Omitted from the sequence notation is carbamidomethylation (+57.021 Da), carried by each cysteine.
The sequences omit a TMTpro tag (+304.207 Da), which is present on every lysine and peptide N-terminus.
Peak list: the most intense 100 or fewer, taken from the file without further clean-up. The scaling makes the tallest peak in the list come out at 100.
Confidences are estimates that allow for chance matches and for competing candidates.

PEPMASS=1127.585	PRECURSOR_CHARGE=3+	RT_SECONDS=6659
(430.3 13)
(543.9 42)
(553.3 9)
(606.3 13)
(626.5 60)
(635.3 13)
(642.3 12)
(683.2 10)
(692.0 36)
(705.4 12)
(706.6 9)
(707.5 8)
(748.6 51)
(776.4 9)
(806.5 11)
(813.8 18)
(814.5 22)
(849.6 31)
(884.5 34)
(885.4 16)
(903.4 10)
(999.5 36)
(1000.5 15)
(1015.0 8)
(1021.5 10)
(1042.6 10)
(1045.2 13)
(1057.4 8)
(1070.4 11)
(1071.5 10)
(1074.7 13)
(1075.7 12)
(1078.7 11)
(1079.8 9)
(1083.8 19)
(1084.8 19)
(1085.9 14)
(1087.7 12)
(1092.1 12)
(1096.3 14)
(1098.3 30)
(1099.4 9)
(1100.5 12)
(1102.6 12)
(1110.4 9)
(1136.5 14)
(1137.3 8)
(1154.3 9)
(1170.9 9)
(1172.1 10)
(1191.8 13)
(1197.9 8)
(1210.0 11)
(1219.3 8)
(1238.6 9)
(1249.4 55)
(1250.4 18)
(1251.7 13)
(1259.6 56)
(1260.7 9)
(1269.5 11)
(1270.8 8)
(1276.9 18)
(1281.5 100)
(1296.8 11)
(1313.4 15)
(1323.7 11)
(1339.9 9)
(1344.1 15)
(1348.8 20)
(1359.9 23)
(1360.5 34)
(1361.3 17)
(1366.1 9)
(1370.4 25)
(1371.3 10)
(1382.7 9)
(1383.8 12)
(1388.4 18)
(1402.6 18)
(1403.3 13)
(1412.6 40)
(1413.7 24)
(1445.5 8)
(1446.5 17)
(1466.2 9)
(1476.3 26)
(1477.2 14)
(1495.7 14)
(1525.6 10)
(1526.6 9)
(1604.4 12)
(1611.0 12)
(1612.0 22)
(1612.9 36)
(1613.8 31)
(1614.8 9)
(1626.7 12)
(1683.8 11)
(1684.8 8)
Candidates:
1. SVDVTNTTFLLMAASIYLHDQNPDAALR - secure, 99%
PTMs: only the fixed ones | Formula: C143[13C]7H239N37[15N]2O47S | Matched intensity: 37% | Cleavages seen: 15 of 27 | Organism: Homo sapiens | Order not fixed by the main ion series: S1-D3, N6-T7, T8-L10, M12-A13, S15-I16, Y17-L18, P23-D24, A25-R28
Fragment assignments: y4 at 430.3, y6 at 642.3, y8 at 884.5, y9 at 999.5, y10 at 1136.5, y12 at 1412.6, y14 at 1612.9, y15 at 1683.8, y25^2+ at 1388.4, b3 at 606.3, b4 at 705.4, b5 at 806.5, b7 at 1021.5, b10^2+ at 692.0, b11^2+ at 748.6, b13^2+ at 849.6, b19^2+ at 1191.8, b20^2+ at 1249.4, b21^2+ at 1313.4, b22^2+ at 1370.4, b24^2+ at 1476.3, b9-H2O at 1251.7, b17-H2O^2+ at 1057.4, b22-H2O^2+ at 1361.3, y8 iso1 at 885.4, y9 iso1 at 1000.5, y10 iso1 at 1137.3, y12 iso1 at 1413.7, y14 iso1 at 1613.8, y15 iso1 at 1684.8

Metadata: Source organism: Homo sapiens. The sample: material: retina (macular punch inferior to fovea); mixed in multiplex: post-mortem interval 12 h and 18 h, 7 donors; fraction: high pH fraction 34% acetonitrile. The digestion used trypsin. Recorded with CID fragmentation (instrument: Orbitrap Eclipse). Fragment m/z values are accurate only to about 0.5.